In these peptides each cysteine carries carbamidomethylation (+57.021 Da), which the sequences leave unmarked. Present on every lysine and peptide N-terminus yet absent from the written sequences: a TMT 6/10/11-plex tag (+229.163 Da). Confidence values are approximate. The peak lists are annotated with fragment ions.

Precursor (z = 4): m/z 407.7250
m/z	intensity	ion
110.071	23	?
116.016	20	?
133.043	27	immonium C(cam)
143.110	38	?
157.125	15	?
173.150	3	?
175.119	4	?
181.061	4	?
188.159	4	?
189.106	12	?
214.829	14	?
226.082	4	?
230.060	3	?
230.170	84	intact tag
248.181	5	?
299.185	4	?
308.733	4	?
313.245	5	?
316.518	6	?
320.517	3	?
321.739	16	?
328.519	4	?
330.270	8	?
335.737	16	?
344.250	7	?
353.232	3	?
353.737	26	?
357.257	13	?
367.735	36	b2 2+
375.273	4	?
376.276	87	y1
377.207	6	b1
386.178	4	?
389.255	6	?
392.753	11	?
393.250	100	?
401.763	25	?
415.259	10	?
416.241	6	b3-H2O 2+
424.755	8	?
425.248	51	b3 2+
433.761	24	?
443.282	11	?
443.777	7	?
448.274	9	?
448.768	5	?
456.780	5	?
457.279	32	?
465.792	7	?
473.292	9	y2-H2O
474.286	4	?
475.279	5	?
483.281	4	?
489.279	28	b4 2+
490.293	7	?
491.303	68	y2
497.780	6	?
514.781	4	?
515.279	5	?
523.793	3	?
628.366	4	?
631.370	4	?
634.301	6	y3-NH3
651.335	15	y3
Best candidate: M(+15.99)KDQCDK, secure, 99%
Mods: oxidation on M1 | Elemental formula: C59[13C]12H121N14[15N]3O21S2 | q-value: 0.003 | Protein: Clusterin (CLU, P10909) | Protein's organism: Homo sapiens | Order not fixed by the main ion series: none

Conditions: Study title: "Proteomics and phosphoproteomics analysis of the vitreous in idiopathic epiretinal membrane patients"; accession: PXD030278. Origin (species): Homo sapiens. Sample conditions: material: vitreous humor. Proteins were cut into peptides with trypsin. Fragmentation by HCD; spectra measured on Orbitrap Exploris 480.